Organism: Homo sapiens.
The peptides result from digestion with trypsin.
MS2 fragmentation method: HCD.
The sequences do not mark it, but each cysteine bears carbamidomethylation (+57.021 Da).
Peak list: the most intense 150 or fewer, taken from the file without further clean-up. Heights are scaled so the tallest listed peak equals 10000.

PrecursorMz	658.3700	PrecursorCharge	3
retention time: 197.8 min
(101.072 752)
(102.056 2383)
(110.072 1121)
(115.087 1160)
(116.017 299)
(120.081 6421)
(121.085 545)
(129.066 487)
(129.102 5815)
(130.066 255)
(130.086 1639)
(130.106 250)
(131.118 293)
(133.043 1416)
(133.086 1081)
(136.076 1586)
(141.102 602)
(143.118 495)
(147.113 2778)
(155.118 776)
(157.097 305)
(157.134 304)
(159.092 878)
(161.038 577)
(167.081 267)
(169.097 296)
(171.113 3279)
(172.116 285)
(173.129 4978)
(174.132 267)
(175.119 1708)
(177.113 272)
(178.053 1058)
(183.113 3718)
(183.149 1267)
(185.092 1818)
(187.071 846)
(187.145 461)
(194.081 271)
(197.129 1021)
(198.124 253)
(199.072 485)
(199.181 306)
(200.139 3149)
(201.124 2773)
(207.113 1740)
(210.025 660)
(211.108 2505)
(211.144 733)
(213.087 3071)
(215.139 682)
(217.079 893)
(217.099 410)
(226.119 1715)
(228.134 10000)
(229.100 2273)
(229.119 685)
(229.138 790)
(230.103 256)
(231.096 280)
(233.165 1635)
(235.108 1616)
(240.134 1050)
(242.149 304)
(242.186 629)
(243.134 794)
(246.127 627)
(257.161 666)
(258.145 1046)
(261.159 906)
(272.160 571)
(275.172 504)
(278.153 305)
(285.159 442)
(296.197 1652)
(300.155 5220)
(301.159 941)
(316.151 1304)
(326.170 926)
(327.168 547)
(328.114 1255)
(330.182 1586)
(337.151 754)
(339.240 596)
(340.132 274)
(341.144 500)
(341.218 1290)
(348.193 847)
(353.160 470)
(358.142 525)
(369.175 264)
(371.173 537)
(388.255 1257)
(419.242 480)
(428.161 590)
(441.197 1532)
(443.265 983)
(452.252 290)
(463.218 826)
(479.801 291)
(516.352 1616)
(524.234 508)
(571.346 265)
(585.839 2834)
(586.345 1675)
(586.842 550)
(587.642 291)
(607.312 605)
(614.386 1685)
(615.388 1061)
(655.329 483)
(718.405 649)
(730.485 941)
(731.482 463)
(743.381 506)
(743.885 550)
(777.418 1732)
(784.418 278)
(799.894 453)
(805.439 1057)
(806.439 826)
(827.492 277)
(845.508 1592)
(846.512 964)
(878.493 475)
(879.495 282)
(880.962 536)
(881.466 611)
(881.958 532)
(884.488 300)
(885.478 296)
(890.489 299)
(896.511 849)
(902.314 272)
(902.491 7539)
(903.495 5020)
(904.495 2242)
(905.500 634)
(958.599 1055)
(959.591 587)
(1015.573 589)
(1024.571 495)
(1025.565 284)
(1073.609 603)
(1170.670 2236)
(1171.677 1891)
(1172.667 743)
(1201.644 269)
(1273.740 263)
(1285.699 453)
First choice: LNLFSLDPDIDTLKLQK, probability 0.99
PTMs: none
Elemental formula: C90H149N21O28
Error: +0.0 ppm
Taxon: Homo sapiens
Ion assignments: 147.113 is y1; 275.172 is y2; 388.255 is y3; 516.352 is y4; 730.485 is y6; 845.508 is y7; 958.599 is y8; 479.801 is y8++; 1170.670 is y10; 585.839 is y10++; 1285.699 is y11; 228.134 is b2; 341.218 is b3; 129.102 is y1-H2O; 130.086 is y1-NH3; 257.161 is y2-H2O; 258.145 is y2-NH3; 827.492 is y7-H2O; 211.108 is b2-NH3; 784.418 is b14-H2O++; 200.139 is a2; 316.151 is int SLD; 326.170 is int LDP; 328.114 is int DPD; 330.182 is int LFS-H2O; 348.193 is int LFS; 441.197 is int LDPD; 463.218 is int FSLD; 655.329 is int PDIDTL; 101.072 is immonium Q; 120.081 is immonium F; 121.085 is immonium F M+1; 130.106 is y1-H2O M+1; 229.138 is b2 M+1; 586.345 is y10++ M+1; 586.842 is y10++ M+2; 731.482 is y6 M+1; 846.512 is y7 M+1; 1171.677 is y10 M+1